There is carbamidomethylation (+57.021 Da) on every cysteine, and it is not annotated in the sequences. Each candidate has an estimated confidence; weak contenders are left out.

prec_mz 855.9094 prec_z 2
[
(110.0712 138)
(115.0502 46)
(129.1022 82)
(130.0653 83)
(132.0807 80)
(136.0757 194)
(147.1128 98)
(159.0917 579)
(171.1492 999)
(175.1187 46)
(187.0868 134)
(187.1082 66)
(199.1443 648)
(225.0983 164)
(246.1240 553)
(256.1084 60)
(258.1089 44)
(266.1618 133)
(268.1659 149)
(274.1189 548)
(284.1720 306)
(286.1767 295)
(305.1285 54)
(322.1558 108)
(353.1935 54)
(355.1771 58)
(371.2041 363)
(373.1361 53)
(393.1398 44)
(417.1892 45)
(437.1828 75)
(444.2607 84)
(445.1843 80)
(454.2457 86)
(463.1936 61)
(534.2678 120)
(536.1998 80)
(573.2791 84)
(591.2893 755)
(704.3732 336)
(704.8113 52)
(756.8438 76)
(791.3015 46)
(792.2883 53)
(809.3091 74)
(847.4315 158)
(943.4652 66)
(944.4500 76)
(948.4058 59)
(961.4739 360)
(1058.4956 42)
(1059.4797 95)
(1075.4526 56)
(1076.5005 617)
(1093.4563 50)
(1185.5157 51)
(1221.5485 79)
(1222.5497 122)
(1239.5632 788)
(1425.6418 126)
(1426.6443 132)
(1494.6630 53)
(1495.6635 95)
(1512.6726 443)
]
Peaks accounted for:
m/z 147.1128: y1
m/z 284.1720: y2
m/z 371.2041: y3
m/z 534.2678: y4
m/z 591.2893: y5
m/z 704.3732: y6
m/z 847.4315: y7
m/z 961.4739: y8
m/z 1076.5005: y9
m/z 1239.5632: y10
m/z 1425.6418: y11
m/z 1512.6726: y12
m/z 756.8438: y12²⁺
m/z 199.1443: b2
m/z 286.1767: b3
m/z 129.1022: y1-H2O
m/z 266.1618: y2-H2O
m/z 353.1935: y3-H2O
m/z 573.2791: y5-H2O
m/z 943.4652: y8-H2O
m/z 944.4500: y8-NH3
m/z 1058.4956: y9-H2O
m/z 1059.4797: y9-NH3
m/z 1221.5485: y10-H2O
m/z 1222.5497: y10-NH3
m/z 704.8113: y11-NH3²⁺
m/z 1494.6630: y12-H2O
m/z 1495.6635: y12-NH3
m/z 268.1659: b3-H2O
m/z 454.2457: b4-H2O
m/z 171.1492: a2
m/z 187.1082: VS internal
m/z 225.0983: SH internal
m/z 246.1240: SW-CO internal
m/z 256.1084: SW-H2O internal
m/z 258.1089: NE[Methyl] internal
m/z 274.1189: SW internal
m/z 373.1361: DNE[Methyl] internal
m/z 393.1398: YDN internal
m/z 437.1828: SWY internal
m/z 445.1843: GYSH internal
m/z 536.1998: YDNE[Methyl] internal
m/z 110.0712: Imm-H
m/z 136.0757: Imm-Y
m/z 159.0917: Imm-W
m/z 1426.6443: y11 isotope
Putative peptide: VVSWYDNE[Methyl]IGYSHK, probability 0.90
Modifications: methylation on E8 | Monoisotopic mass: 1709.8049 Da | Precursor error: -0.4 ppm | Explained intensity: 90% | Bond coverage: 12 of 13 | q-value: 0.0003 | Precursor neutral mass: 1709.804 Da | Stretches of unproven order: none

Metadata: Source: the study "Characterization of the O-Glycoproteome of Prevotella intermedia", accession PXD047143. Organism(s): Prevotella intermedia ATCC 25611 = DSM 20706. Sample details: strain: ATCC 25611. Cleavage enzyme: trypsin. The instrument in this experiment was Orbitrap Fusion Lumos.